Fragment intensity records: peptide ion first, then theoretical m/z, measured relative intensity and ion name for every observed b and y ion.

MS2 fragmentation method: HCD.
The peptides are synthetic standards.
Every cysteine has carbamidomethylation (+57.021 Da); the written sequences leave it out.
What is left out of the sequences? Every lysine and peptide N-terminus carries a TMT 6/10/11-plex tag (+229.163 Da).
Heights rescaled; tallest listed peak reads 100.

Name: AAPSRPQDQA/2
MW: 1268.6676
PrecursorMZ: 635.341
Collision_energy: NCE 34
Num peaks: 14
218.114 1 y2
301.207 19 b1
333.140 2 y3
356.719 9 b5^2
372.244 26 b2
405.245 2 b6^2
469.274 3 b7^2
526.788 100 b8^2
556.329 4 b4
558.252 12 y5
590.817 10 b9^2
712.430 4 b5
898.438 23 y8
969.475 14 y9

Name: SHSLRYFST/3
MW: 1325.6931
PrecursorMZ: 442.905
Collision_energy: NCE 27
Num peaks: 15
120.066 40 y1
207.098 12 y2
227.634 21 b2^2
271.150 9 b3^2
317.202 5 b1
327.692 2 b4^2
405.743 20 b5^2
454.261 14 b2
487.274 20 b6^2
541.293 4 b3
560.809 88 b7^2
604.325 100 b8^2
673.330 11 y5
786.414 13 y6
873.446 24 y7

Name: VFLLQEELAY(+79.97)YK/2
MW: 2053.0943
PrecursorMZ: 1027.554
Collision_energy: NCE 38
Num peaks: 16
329.239 100 b1
376.276 79 y1
476.307 99 b2
539.339 39 y2
589.391 88 b3
702.475 53 b4
782.369 26 y3
830.534 30 b5
853.406 33 y4
959.576 33 b6
966.490 24 y5
1088.619 39 b7
1095.532 9 y6
1201.703 17 b8
1224.575 7 y7
1272.740 22 b9

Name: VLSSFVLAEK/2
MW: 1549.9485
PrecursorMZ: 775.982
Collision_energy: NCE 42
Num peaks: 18
329.239 100 b1
376.276 52 y1
442.323 40 b2
505.318 25 y2
529.355 25 b3
576.355 31 y3
616.387 28 b4
689.440 22 y4
763.455 29 b5
788.508 8 y5
862.524 22 b6
935.576 4 y6
975.608 10 b7
1022.608 4 y7
1046.645 4 b8
1109.640 6 y8
1175.687 2 b9
1222.724 5 y9

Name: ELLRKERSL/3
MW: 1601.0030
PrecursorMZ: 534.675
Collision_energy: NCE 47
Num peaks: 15
132.102 13 y1
219.134 13 y2
359.213 100 b1
371.245 13 b4^2
375.235 45 y3
431.271 7 y5^2
472.297 93 b2
504.278 11 y4
509.322 10 y6^2
565.864 14 y7^2
585.381 43 b3
614.395 60 b6^2
622.406 32 y8^2
692.445 12 b7^2
741.482 13 b4

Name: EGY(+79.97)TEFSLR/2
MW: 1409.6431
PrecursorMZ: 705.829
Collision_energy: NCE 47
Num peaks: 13
175.119 100 y1
288.203 16 y2
359.213 33 b1
375.235 15 y3
416.234 30 b2
522.303 24 y4
651.346 4 y5
659.264 24 b3
752.394 2 y6
760.312 13 b4
889.354 18 b5
1036.423 2 b6
1052.445 4 y8

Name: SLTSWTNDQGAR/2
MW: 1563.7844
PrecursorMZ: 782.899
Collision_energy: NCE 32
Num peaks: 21
175.119 19 y1
303.178 5 y3
317.202 24 b1
430.286 21 b2
431.236 100 y4
531.334 21 b3
546.263 4 y5
618.366 19 b4
660.306 8 y6
761.354 17 y7
804.445 15 b5
905.493 11 b6
947.433 11 y8
1019.536 7 b7
1034.465 19 y9
1134.563 58 b8
1135.513 36 y10
1248.597 14 y11
1262.621 5 b9
1319.643 3 b10
1390.680 9 b11

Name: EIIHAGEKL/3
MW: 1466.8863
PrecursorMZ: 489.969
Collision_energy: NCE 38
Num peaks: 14
132.102 1 y1
359.213 18 b1
361.724 31 b4^2
397.242 5 b5^2
425.753 7 b6^2
442.264 9 y6^2
472.297 62 b2
489.360 16 y2
585.381 100 b3
618.402 7 y3
675.424 40 y4
722.440 4 b4
746.461 35 y5
883.520 3 y6